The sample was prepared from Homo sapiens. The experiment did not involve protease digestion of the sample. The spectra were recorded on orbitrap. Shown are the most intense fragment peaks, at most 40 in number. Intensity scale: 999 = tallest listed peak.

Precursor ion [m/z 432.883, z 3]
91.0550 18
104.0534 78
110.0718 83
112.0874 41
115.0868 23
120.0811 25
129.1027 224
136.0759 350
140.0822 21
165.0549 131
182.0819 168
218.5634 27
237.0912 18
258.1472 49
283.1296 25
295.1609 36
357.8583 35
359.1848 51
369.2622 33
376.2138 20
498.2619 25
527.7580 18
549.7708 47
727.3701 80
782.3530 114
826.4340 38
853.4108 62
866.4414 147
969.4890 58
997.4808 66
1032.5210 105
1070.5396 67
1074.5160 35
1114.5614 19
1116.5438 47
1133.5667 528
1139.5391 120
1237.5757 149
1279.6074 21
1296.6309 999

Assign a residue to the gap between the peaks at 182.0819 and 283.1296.
Subtraction gives 101.0477, which matches the residue mass of threonine (T) (101.0477).

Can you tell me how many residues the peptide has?
Length: 10 residues.

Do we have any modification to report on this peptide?
No.

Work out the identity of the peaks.
mz,ion
104.0534,immonium M
112.0874,immonium R-NH3
136.0759,immonium Y
182.0819,y1
258.1472,b4^2
283.1296,y2
359.1848,b3
498.2619,b4-NH3
549.7708,b9-NH3^2
727.3701,b6
782.3530,y6
866.4414,b7-NH3
997.4808,b8-NH3
1296.6309,precursor

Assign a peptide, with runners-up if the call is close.
RAMRPDRMTY
Probability correct: 0.99